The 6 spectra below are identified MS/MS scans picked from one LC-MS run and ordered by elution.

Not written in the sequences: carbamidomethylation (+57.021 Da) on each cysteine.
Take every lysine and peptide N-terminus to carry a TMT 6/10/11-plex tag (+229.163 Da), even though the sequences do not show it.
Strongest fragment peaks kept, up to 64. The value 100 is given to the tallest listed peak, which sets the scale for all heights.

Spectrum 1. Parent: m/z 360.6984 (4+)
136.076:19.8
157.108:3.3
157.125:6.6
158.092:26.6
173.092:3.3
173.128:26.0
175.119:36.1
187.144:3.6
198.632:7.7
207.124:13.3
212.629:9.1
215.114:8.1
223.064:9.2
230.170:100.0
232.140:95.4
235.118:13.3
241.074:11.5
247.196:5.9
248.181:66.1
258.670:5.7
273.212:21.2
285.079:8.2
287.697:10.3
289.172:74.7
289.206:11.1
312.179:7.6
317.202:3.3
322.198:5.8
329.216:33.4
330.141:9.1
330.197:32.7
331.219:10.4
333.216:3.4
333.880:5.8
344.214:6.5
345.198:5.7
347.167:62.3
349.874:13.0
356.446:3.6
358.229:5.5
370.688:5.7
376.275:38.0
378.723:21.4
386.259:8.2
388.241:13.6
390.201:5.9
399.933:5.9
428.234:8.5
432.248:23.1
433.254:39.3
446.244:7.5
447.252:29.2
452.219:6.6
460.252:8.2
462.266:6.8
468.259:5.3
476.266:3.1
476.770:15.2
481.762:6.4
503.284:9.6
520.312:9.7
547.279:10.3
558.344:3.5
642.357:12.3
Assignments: 175.119: y1, 232.140: y2, 347.167: y3, 460.252: y4, 547.279: y5, 432.248: b2, 503.284: b3, 330.197: b4++, 378.723: b5++, 447.252: b6++, 157.108: y1-H2O, 158.092: y1-NH3, 215.114: y2-NH3, 330.141: y3-NH3, 642.357: b4-NH3, 481.762: b7-H2O++, 333.216: a1, 356.446: prec-NH3++++, 230.170: whole tag
Candidate sequences: {"MAARPHSIDGR": "99%"}
Modified residues: only the fixed ones | Elemental formula: C57[13C]4H103N20[15N]O17S | Bonds covered: 9 of 10 | From protein: Heterogeneous nuclear ribonucleoproteins A2/B1 (HNRNPA2B1, P22626)

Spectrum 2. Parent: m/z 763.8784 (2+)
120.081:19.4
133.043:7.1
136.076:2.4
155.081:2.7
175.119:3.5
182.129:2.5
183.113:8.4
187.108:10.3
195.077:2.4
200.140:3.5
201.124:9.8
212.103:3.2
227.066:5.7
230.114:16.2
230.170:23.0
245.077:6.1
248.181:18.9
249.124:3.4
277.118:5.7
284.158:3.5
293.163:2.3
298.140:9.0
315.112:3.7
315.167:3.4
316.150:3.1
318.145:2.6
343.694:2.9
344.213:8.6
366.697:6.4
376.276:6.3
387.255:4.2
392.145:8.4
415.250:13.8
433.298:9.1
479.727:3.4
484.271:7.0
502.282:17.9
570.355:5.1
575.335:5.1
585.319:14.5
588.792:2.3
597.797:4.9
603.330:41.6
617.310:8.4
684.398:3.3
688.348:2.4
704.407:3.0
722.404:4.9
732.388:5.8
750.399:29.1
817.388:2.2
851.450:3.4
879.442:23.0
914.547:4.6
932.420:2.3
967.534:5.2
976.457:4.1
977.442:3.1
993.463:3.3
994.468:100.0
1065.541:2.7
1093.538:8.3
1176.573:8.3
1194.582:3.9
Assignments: 344.213: b1, 415.250: b2, 502.282: b3, 603.330: b4, 750.399: b5, 879.442: b6, 994.468: b7, 1093.538: b8, 1194.582: b9, 187.108: y2-H2O, 315.167: y3-H2O, 316.150: y3-NH3, 484.271: b3-H2O, 585.319: b4-H2O, 732.388: b5-H2O, 976.457: b7-H2O, 977.442: b7-NH3, 1176.573: b9-H2O, 387.255: a2, 575.335: a4, 722.404: a5, 851.450: a6, 1065.541: a8, 183.113: internal VT-H2O, 201.124: internal VT, 212.103: internal TQ-H2O, 227.066: internal ED-H2O, 230.114: internal TQ, 245.077: internal ED, 249.124: internal TF, 277.118: internal FE, 392.145: internal FED, 120.081: imm F, 230.170: whole tag
Candidate sequences: {"NASTFEDVTQVS": "99%"}
Modified residues: only the fixed ones | Elemental formula: C62[13C]4H104N15[15N]O25 | Bonds covered: 9 of 11 | From protein: Src substrate cortactin (CTTN, Q14247)

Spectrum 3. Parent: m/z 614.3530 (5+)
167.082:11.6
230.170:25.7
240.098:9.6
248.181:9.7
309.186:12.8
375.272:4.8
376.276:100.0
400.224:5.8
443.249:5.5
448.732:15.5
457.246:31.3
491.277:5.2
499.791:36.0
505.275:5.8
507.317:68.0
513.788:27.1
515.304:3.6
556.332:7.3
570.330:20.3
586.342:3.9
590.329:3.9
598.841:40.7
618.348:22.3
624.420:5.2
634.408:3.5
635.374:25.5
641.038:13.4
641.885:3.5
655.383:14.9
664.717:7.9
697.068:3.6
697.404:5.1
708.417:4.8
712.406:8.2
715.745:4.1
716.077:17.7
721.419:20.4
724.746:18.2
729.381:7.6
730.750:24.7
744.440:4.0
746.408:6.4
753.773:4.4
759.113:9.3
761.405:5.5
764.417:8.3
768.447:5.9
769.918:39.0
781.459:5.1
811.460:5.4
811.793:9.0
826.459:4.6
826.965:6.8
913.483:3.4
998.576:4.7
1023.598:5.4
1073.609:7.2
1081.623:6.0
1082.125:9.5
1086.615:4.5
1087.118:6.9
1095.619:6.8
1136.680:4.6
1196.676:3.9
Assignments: 376.276: y1, 507.317: y2, 635.374: y3, 764.417: y4, 708.417: y10++, 400.224: b4++, 913.483: b5, 457.246: b5++, 513.788: b6++, 570.330: b7++, 1196.676: b8, 598.841: b8++, 655.383: b9++, 712.406: b10++, 769.918: b11++, 826.459: b12++, 641.038: b14+++, 664.717: b15+++, 697.068: b16+++, 1095.619: b17++, 730.750: b17+++, 768.447: b18+++, 811.460: b19+++, 618.348: y3-NH3, 746.408: y4-H2O, 448.732: b5-NH3++, 505.275: b6-NH3++, 590.329: b8-NH3++, 761.405: b11-NH3++, 1086.615: b17-H2O++, 1087.118: b17-NH3++, 230.170: whole tag, 697.404: b16+++ isotope, 811.793: b19+++ isotope, 826.965: b12++ isotope
Candidate sequences: {"FRHENIIGINDIIRAPTIEQMK picked at isotope +1": "99%"}
Modified residues: only the fixed ones | Elemental formula: C131[13C]8H230N36[15N]2O37S | Bonds covered: 17 of 21 | From protein: Mitogen-activated protein kinase 1 (MAPK1, P28482)

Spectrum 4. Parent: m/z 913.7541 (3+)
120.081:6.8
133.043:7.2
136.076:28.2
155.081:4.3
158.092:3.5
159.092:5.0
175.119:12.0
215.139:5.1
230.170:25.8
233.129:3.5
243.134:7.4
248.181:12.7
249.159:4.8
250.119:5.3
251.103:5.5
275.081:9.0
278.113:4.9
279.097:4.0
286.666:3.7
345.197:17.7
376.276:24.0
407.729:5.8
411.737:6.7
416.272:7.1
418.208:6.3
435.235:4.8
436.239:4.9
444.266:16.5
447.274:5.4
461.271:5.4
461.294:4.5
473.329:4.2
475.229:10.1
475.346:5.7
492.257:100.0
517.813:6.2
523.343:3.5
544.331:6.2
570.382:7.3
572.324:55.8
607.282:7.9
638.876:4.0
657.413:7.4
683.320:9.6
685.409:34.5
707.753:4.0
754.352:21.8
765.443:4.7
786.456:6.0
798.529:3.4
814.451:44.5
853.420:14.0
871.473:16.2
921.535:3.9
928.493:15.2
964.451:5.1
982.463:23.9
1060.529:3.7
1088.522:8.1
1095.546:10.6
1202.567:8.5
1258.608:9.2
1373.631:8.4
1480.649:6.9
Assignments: 175.119: y1, 435.235: y3, 492.257: y4, 607.282: y5, 754.352: y6, 853.420: y7, 982.463: y8, 1095.546: y9, 1258.608: y10, 1373.631: y11, 345.197: b1, 444.266: b2, 572.324: b3, 685.409: b4, 814.451: b5, 871.473: b6, 928.493: b7, 1088.522: b8, 1202.567: b9, 1480.649: b11, 158.092: y1-NH3, 418.208: y3-NH3, 475.229: y4-NH3, 964.451: y8-H2O, 416.272: a2, 544.331: a3, 657.413: a4, 786.456: a5, 1060.529: a8, 155.081: internal GP, 215.139: internal LE-CO, 243.134: internal LE, 250.119: internal NY-CO, 251.103: internal YD-CO, 275.081: internal CN, 278.113: internal NY, 279.097: internal YD, 120.081: imm F, 133.043: imm C(cam), 136.076: imm Y, 230.170: whole tag
Candidate sequences: {"DVQLEGGCNYDYIEVFDGPYR picked at isotope +1": "90%"}
Modified residues: only the fixed ones | Elemental formula: C119[13C]4H177N28[15N]O40S | Bonds covered: 19 of 20 | From protein: Scavenger receptor cysteine-rich domain-containing protein DMBT1 (DMBT1, Q9UGM3)

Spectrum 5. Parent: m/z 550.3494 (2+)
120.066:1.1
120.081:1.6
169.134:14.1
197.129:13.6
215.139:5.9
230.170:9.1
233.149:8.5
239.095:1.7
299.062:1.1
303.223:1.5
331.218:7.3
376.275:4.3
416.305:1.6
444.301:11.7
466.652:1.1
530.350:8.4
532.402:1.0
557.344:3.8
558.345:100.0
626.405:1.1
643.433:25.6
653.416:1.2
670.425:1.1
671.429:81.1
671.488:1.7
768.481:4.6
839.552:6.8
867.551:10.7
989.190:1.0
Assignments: 120.066: y1, 233.149: y2, 331.218: b1, 444.301: b2, 558.345: b3, 671.429: b4, 768.481: b5, 867.551: b6, 215.139: y2-H2O, 653.416: b4-H2O, 303.223: a1, 416.305: a2, 530.350: a3, 643.433: a4, 839.552: a6, 169.134: internal PV-CO, 197.129: internal PV, 230.170: whole tag
Candidate sequences: {"TLNIPVLT": "99%"}
Modified residues: only the fixed ones | Elemental formula: C48[13C]4H91N10[15N]O14 | Bonds covered: 7 of 7 | From protein: Lysosome membrane protein 2 (SCARB2, Q14108)

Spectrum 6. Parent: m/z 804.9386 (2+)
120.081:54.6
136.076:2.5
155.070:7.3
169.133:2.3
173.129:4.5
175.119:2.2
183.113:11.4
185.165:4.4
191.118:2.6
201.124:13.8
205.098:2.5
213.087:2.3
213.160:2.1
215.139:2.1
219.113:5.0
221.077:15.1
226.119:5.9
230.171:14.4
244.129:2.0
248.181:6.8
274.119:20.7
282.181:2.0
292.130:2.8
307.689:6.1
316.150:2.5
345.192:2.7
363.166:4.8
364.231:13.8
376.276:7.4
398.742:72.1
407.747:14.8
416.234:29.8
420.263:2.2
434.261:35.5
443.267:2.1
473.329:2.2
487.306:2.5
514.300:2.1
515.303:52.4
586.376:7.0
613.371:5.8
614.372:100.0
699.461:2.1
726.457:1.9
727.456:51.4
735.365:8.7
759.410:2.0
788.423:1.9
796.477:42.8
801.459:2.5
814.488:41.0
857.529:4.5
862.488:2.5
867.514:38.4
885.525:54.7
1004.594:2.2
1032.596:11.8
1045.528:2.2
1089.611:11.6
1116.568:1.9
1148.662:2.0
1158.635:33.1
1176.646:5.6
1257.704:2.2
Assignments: 221.077: y2, 416.234: b2, 515.303: b3, 614.372: b4, 727.456: b5, 814.488: b6, 885.525: b7, 1032.596: b8, 1089.611: b9, 1176.646: b10, 316.150: y3-H2O, 796.477: b6-H2O, 867.514: b7-H2O, 1158.635: b10-H2O, 1257.704: b11-H2O, 487.306: a3, 586.376: a4, 699.461: a5, 857.529: a7, 1004.594: a8, 173.129: internal IS-CO, 183.113: internal IS-H2O, 185.165: internal VI-CO, 191.118: internal AF-CO, 201.124: internal IS, 205.098: internal FG, 213.160: internal VI, 219.113: internal AF, 226.119: internal GSV-H2O, 244.129: internal GSV, 274.119: internal FGS-H2O, 292.130: internal FGS, 363.166: internal SAFG, 120.081: imm F, 230.171: whole tag
Candidate sequences: {"ADVVISAFGSVLSD": "99%"}
Modified residues: only the fixed ones | Elemental formula: C69[13C]4H118N15[15N]O24 | Bonds covered: 10 of 13 | From protein: Dihydropyrimidine dehydrogenase [NADP(+)] (DPYD, Q12882)

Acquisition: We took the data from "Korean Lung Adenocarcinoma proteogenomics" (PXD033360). Sample origin: Homo sapiens. Conditions of this sample: material: lung tissue; clinical group: never-smoker lung adenocarcinoma without EGFR or ALK alteration; extract: tryptic peptides, high-pH reversed-phase fraction, global proteome; fraction: 17. The protease here was trypsin. MS instrument: Q Exactive | fragmentation: HCD.